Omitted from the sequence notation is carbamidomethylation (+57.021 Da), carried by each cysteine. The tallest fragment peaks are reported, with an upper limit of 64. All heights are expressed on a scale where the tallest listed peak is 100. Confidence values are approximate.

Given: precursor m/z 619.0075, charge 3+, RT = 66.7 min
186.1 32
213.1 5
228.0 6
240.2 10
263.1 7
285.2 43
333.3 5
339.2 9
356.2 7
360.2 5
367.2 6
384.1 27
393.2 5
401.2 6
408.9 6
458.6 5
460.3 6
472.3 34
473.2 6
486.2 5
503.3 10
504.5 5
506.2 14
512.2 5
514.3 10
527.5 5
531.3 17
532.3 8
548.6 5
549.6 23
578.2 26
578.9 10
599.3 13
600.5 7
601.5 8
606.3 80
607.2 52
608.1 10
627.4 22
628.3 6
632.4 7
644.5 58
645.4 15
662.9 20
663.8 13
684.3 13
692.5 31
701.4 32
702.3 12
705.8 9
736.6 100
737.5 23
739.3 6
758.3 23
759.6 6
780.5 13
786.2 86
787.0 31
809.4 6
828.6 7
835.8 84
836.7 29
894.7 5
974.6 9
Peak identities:
- 472.3: y4
- 549.6: y9++
- 578.2: y10++
- 606.3: y11++
- 662.9: y12++
- 736.6: y13++
- 786.2: y14++
- 835.8: y15++
- 186.1: b2
- 285.2: b3
- 384.1: b4
- 531.3: b5
- 644.5: b6
- 701.4: b7
- 758.3: b8
- 692.5: b13++
- 367.2: b4-NH3
- 514.3: b5-NH3
- 356.2: a4
- 503.3: a5
- 684.3: b7-NH3 or b13-NH3++
- 473.2: y4 13C
- 532.3: b5 13C
- 645.4: b6 13C
- 702.3: b7 13C
Proposed sequence: GQVVFLGGPLHFMPSLR
How sure: confident
Calculated monoisotopic mass: 1853.9974 Da
Mass error: +1.7 ppm
Explained intensity: 67%
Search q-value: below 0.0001
Source protein: CoA-substrate-specific enzyme activase (H641_01653, U1GMX3)
Protein positions: 214-230
Protein's organism: Cutibacterium granulosum
Neutral mass: 1854.001 Da
Stretches of unproven order: G1-Q2, P9-M13, P14-R17

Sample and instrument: Source species: Cutibacterium granulosum DSM 20700. For digestion, trypsin was used. The fragmentation method was CID, and the measurements were made on Orbitrap Fusion Lumos. Fragment m/z values are accurate only to about 0.5.